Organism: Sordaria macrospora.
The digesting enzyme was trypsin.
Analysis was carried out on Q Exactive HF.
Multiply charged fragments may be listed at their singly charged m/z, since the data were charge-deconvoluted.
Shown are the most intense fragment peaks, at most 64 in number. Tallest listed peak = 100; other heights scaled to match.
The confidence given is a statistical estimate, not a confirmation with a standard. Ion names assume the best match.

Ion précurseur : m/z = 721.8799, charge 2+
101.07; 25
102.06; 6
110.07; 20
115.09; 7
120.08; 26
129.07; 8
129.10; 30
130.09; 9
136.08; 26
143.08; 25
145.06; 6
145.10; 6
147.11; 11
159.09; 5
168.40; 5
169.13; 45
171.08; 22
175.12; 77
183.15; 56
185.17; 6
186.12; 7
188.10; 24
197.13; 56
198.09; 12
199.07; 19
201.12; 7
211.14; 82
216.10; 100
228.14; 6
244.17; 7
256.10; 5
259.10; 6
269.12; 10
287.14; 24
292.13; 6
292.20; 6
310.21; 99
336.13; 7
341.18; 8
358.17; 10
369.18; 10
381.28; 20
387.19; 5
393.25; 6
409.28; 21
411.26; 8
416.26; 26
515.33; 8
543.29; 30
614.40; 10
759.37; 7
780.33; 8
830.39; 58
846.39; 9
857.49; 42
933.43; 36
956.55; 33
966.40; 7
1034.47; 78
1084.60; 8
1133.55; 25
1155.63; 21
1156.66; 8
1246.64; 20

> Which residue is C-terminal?
Arginine [R].

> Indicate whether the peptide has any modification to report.
Modifications to report: none.

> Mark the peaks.
175.12 [y1 +R] | 543.29 [y5] | 759.37 [y7 +SE] | 846.39 [y8 +S] | 933.43 [y9 +S] | 1034.47 [y10 +T] | 1133.55 [y11 +V] | 197.13 [b2 +VP] | 310.21 [b3 +L] | 409.28 [b4 +V] | 292.20 [b3-H2O] | 169.13 [a2] | 381.28 [a4] | 369.18 [internal-PVGD] | 411.26 [internal-PLVT] | 102.06 [E immonium]

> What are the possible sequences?
VPLVTSSSEPVGDR
Confidence: near certain

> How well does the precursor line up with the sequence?
The calculated value is m/z 721.8779, and the resulting error is +2.8 ppm.

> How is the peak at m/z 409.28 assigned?
The identity of the m/z 409.28 peak is b4: the first 4 residues (VPLV), charge 1+.

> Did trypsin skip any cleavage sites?
There are none.